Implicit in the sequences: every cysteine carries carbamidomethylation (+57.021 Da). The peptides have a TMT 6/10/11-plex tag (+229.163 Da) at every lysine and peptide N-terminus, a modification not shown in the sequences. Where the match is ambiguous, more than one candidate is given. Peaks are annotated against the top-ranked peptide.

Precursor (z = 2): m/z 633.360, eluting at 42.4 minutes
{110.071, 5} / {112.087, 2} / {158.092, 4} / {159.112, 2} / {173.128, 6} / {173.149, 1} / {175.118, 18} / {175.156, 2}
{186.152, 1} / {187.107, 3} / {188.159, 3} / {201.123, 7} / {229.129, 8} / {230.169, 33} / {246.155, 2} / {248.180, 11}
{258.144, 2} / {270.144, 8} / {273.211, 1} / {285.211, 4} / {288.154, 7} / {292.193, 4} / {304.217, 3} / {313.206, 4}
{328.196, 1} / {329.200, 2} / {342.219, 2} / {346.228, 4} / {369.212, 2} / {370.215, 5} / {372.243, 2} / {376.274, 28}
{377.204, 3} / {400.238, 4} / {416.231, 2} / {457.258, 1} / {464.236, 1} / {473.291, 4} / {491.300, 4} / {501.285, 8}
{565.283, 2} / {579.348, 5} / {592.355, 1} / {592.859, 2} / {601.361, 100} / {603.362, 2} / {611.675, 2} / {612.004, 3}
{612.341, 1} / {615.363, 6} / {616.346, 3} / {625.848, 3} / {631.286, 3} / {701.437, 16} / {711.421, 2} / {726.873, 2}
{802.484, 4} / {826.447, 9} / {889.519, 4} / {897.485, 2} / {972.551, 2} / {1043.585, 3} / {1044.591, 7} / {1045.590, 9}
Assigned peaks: 376.27 = y1; 491.30 = y2; 701.44 = y4; 802.48 = y5; 889.52 = y6; 377.20 = b1; 464.24 = b2; 565.28 = b3; 473.29 = y2-H2O; 342.22 = y4-H2O++; 400.24 = b2-CH4SO; 501.29 = b3-CH4SO; 711.42 = b5-CH4SO; 826.45 = b6-CH4SO; 601.36 = prec-CH4SO++; 230.17 = tag ion
Ranking:
* M[Oxidation]STPIDK | 0.99
Monoisotopic mass: 1264.7103 Da | Matched intensity: 55% | Bond coverage: 5 of 6 | Species: Mus musculus

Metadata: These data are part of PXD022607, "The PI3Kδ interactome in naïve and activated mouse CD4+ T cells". The sample comes from Mus musculus. Conditions of this sample: material: CD4+ T cell blasts; extract: streptavidin affinity purification; mixed: p110δ-AviTag vs control pull-down, unstimulated vs TCR-stimulated. Protease used: trypsin. The measurements used Q Exactive Plus as the mass spectrometer and HCD for fragmentation.